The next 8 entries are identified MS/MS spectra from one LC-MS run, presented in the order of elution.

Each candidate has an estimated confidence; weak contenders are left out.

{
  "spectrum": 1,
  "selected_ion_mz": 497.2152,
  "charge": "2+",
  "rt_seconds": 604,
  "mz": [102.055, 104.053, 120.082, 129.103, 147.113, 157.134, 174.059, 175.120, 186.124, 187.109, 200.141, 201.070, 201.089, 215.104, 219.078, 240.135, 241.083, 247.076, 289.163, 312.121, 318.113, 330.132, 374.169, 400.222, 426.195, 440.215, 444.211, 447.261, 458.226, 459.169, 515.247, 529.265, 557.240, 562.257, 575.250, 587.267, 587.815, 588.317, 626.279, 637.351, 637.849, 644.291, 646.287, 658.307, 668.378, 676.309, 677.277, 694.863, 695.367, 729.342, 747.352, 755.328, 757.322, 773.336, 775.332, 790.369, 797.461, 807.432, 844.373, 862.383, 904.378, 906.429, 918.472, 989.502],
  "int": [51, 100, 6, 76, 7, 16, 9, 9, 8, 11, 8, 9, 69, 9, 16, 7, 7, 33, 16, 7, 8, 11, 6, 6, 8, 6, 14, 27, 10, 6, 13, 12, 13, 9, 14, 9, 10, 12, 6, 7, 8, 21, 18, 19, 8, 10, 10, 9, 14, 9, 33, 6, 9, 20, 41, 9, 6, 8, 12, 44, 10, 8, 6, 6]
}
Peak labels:
imm. E	102.055
imm. M	104.053
internal AK	200.141
y2-H2O	201.089
a2	219.078
b2	247.076
b3	318.113
y3-H2O	330.132
internal AKEA	400.222
internal DAKE	444.211
internal KEAE	458.226
b5-H2O	557.240
b5	575.250
b6	646.287
y6-H2O	658.307
y6	676.309
y7-H2O	729.342
y7	747.352
b7-H2O	757.322
b7	775.332
y8-H2O	844.373
y8	862.383
b8	904.378
Sequences that fit:
1. MDAKEAEEA, 0.99
Modifications: none
Species: Methanococcus maripaludis

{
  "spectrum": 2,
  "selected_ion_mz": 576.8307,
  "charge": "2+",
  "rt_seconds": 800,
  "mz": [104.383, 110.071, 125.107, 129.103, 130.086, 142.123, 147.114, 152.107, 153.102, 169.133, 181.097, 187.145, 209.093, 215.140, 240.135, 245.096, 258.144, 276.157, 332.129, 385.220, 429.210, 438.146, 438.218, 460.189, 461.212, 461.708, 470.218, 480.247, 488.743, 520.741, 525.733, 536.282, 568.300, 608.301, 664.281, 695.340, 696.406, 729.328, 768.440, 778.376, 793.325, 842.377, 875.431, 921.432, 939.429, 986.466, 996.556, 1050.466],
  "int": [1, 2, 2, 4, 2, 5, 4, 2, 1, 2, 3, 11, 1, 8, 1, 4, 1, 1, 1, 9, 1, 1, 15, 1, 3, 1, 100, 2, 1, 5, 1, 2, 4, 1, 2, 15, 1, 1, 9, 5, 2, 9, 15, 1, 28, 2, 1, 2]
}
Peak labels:
b3	385.220
b6	696.406
y7	768.440
y9	996.556
Sequences that fit:
1. RIDPTLPANR, 0.90
Modifications: none
Species: Nitratidesulfovibrio vulgaris
Looks chimeric with: LTPM[+15.9949]SQGFEK, 2+, precursor 577.28. Ions: y1 147.114, b2 215.140, y2 276.157, y4 480.247, y5 608.301, y6 695.340, y7 842.377, y8 939.429

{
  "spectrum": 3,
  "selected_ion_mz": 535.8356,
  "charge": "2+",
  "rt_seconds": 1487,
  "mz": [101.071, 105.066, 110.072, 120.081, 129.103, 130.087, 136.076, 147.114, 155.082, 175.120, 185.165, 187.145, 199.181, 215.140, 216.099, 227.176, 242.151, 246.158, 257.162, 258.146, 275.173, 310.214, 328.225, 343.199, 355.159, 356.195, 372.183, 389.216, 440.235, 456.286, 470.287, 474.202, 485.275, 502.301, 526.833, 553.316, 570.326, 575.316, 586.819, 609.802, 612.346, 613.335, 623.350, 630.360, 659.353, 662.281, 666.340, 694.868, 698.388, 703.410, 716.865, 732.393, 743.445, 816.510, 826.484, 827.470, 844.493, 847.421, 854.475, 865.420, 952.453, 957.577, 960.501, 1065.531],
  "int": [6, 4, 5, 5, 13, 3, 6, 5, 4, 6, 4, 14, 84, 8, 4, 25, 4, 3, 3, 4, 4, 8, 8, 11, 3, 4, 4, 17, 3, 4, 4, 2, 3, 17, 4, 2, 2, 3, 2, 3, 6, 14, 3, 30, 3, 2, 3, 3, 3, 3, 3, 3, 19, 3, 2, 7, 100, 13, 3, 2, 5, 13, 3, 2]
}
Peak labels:
imm. Q	101.071
y1-H2O	129.103
y1-NH3	130.087
y1	147.114
internal IT-CO	187.145
a2	199.181
internal IT	215.140
b2	227.176
internal IQ	242.151
y2-H2O	257.162
y2-NH3	258.146
y2	275.173
b3-H2O	310.214
b3	328.225
internal TIQ	343.199
internal QLN	356.195
y3	389.216
internal ITIQ	456.286
y8-H2O++	470.287
y4-NH3	485.275
y4	502.301
parent-H2O++	526.833
y5-NH3	613.335
y5	630.360
y6	743.445
y7-H2O	826.484
y7-NH3	827.470
y7	844.493
y8	957.577
Sequences that fit:
1. IITIQLNQK, 0.99
Modifications: none
Species: Nitratidesulfovibrio vulgaris

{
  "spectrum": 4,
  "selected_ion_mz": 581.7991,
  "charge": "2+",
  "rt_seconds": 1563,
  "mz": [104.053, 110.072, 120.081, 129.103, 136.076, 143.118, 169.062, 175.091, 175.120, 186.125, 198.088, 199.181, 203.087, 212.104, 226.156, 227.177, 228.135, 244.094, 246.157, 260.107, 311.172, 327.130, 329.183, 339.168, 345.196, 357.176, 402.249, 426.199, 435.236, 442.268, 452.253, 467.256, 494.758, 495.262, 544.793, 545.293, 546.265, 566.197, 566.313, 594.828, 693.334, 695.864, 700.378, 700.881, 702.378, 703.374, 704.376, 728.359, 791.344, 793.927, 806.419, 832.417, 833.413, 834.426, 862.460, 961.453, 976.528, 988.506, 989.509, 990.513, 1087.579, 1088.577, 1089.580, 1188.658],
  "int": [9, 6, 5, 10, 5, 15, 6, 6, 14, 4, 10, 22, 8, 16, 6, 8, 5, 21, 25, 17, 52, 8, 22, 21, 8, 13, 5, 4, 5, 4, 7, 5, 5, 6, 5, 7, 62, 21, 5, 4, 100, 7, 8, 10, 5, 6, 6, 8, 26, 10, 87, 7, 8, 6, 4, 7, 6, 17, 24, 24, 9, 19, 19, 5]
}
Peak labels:
imm. F	120.081
b2-H2O	169.062
y1	175.120
internal IL-CO	199.181
internal IL	227.177
internal GGI	228.135
b3	244.094
y2	246.157
a4	329.183
b4-H2O	339.168
b4	357.176
b5-H2O	452.253
y5	546.265
y6	693.334
y7	806.419
y9	976.528
Sequences that fit:
1. EGGILFGQDAR, 0.99
Modifications: none
Species: Nitratidesulfovibrio vulgaris

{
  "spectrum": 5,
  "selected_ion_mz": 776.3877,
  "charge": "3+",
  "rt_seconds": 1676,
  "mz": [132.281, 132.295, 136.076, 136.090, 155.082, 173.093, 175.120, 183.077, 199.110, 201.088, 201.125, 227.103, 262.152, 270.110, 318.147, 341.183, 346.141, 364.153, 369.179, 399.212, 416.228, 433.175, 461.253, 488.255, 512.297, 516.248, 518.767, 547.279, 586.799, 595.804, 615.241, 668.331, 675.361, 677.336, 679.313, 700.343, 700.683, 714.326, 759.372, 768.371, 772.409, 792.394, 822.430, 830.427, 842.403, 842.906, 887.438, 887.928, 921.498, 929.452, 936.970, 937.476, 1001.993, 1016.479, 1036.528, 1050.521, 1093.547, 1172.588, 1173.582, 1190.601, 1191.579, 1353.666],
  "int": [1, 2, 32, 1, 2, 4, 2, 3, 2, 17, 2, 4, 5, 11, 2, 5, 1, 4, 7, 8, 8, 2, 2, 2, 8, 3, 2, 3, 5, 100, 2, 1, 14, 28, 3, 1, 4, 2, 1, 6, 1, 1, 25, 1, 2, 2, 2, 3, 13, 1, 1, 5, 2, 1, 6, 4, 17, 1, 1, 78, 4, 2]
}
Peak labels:
y1	175.120
a2	201.125
y2	262.152
y4	416.228
y15++	772.409
y17++	887.438
y18++	936.970
Sequences that fit:
1. EVPEVDDGTVQIMGVARDPGSR, 0.90
Modifications: none
Species: Nitratidesulfovibrio vulgaris

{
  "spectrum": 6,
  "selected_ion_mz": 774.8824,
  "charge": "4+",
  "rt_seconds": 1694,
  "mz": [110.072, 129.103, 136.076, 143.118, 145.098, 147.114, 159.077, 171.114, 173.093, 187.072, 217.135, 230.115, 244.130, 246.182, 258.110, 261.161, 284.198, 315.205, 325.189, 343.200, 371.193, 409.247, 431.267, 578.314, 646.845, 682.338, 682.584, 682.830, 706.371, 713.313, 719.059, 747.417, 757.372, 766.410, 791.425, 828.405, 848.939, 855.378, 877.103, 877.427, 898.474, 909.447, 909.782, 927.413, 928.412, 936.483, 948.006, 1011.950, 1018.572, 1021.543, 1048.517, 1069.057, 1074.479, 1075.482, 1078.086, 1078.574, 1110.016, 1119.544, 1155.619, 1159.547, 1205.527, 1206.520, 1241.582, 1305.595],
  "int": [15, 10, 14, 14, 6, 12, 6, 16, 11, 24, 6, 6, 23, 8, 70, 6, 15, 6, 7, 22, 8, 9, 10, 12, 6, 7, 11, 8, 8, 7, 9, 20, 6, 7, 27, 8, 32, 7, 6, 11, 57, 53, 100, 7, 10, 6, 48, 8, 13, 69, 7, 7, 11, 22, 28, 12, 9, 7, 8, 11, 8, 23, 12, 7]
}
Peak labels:
imm. H	110.072
y1-H2O	129.103
imm. Y	136.076
y1	147.114
a2	159.077
b2	187.072
a3	230.115
y2	246.182
b3	258.110
internal AGPV	325.189
b4	371.193
y3	409.247
y11++	578.314
y12++	646.845
y23+++	877.103
y24+++	909.447
y24+++ M+1	909.782
y17++	936.483
y10	1018.572
y11	1155.619
Sequences that fit:
1. ADALPFESEHQYMATLHHGEAGPVVYVK, 0.90
Modifications: none
Species: Nitratidesulfovibrio vulgaris
Looks chimeric with: TAAVMFDVSNDYSK, 2+, precursor 774.36. Ions: b2 173.093, b3 244.130, b4 343.200, y6 713.313, y8 927.413, y9 1074.479, y10 1205.527

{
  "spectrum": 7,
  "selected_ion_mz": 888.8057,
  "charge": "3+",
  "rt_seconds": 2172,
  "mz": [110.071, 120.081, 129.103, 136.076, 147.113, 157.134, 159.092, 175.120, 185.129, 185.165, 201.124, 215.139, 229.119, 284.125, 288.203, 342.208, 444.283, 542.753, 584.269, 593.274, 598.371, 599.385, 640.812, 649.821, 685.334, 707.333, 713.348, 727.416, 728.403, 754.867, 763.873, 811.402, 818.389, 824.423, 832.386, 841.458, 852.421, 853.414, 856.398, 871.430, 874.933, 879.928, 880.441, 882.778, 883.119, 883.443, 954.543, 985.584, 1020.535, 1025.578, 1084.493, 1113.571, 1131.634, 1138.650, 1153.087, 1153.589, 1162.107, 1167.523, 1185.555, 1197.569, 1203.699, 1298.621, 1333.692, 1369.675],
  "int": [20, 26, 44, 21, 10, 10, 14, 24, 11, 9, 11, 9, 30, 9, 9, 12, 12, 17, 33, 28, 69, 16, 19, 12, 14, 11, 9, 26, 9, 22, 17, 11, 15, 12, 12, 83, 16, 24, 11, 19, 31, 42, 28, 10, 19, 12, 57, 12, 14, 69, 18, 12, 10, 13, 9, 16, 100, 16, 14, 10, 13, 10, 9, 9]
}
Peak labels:
internal LA-CO	157.134
y1	175.120
internal LA	185.129
a2	201.124
internal TL	215.139
b2	229.119
internal PAD	284.125
y2	288.203
b3	342.208
y5	598.371
b13++	713.348
y6	727.416
b14-H2O++	754.867
b14++	763.873
b15-H2O++	811.402
y7-NH3	824.423
y7	841.458
parent-NH3+++	883.119
y8	954.543
y18++	1020.535
y9	1025.578
y20++	1113.571
y10	1138.650
y21-H2O++	1153.087
y21-NH3++	1153.589
y21++	1162.107
b11	1197.569
Sequences that fit:
1. LDIPADASREEVETLALNEPNVLR, 0.99
Modifications: none
Species: Nitratidesulfovibrio vulgaris

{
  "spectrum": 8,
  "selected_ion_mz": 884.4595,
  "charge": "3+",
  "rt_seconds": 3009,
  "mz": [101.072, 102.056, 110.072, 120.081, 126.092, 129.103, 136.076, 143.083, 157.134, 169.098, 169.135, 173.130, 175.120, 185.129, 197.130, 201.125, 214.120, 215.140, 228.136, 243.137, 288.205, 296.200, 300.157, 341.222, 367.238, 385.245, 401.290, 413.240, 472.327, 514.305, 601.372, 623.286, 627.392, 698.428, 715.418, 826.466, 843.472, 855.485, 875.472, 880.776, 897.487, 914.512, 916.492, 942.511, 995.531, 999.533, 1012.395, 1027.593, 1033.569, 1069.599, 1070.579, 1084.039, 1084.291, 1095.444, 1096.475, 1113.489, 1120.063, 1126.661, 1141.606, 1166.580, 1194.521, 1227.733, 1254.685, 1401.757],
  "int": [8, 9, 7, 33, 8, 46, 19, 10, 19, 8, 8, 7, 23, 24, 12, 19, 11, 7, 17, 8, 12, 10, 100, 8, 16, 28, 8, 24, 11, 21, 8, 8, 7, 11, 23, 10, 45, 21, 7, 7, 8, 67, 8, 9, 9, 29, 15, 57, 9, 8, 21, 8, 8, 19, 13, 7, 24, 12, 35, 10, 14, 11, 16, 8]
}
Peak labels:
imm. Q	101.072
imm. E	102.056
imm. F	120.081
imm. Y	136.076
a2	157.134
internal TV-CO	173.130
y1	175.120
b2	185.129
internal TV	201.125
y2	288.205
b3	300.157
a4	385.245
y3	401.290
b4	413.240
y4	472.327
y9++	514.305
y5	601.372
internal PGGTYF	623.286
y6	715.418
y7	843.472
y8-NH3	897.487
y8	914.512
y9	1027.593
y20++	1120.063
y10	1126.661
Sequences that fit:
1. ALDIPGGTYFMEETVLAQNEALLR, 0.99
Modifications: none
Species: Nitratidesulfovibrio vulgaris

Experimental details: Species listed for the study: Nitratidesulfovibrio vulgaris str. Hildenborough and Methanococcus maripaludis S2. Recorded for this sample: material: whole cells; medium: CCMA medium, anaerobic, 37 °C; time: stationary phase. The digestion used trypsin. Instrument: Orbitrap Exploris 480; fragmentation: HCD.